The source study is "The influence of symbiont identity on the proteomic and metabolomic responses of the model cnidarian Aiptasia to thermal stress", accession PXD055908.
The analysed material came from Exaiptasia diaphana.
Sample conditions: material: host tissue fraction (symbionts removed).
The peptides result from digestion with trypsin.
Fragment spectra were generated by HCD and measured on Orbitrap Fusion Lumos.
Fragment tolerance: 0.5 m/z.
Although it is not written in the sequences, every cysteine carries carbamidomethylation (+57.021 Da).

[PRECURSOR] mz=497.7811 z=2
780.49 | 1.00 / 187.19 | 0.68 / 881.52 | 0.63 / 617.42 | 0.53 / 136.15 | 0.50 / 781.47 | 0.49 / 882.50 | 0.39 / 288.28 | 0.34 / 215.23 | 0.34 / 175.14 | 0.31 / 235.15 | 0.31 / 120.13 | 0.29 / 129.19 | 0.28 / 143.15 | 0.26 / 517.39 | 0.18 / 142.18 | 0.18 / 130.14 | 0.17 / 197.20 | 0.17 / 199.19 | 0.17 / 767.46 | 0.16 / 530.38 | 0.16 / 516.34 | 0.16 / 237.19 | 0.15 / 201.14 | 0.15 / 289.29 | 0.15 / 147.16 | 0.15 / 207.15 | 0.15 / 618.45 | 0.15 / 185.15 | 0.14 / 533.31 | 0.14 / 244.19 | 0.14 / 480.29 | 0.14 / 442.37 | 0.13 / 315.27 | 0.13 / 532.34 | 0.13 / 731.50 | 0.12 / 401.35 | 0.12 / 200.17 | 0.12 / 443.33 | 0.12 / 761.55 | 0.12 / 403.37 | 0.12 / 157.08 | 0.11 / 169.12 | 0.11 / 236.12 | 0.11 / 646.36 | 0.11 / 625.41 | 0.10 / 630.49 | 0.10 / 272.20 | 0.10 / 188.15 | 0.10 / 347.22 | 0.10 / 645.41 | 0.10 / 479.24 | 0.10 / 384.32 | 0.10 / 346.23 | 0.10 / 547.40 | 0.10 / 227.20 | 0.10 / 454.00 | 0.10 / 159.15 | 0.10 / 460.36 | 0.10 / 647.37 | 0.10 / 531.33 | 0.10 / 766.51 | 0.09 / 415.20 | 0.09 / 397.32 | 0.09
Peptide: ITYSELLR
Probability: 99%
Could also be: none in contention
Modifications: none; Share of listed intensity explained: 47%; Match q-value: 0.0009; Protein match: Acetyl-coenzyme A synthetase (A0A913X219); Position in protein: 122-129; Taxon: Exaiptasia diaphana; Precursor neutral mass: 993.548 Da
Fragment matches: 136.15 [imm(Y)] | 175.14 [y1] | 187.19 [a2] | 197.20 [b2-H2O] | 215.23 [b2] | 288.28 [y2] | 384.32 [y3-NH3] | 401.35 [y3] | 530.38 [y4] | 617.42 [y5] | 618.45 [y5 isotope] | 780.49 [y6] | 781.47 [y6 isotope] | 881.52 [y7] | 882.50 [y7 isotope]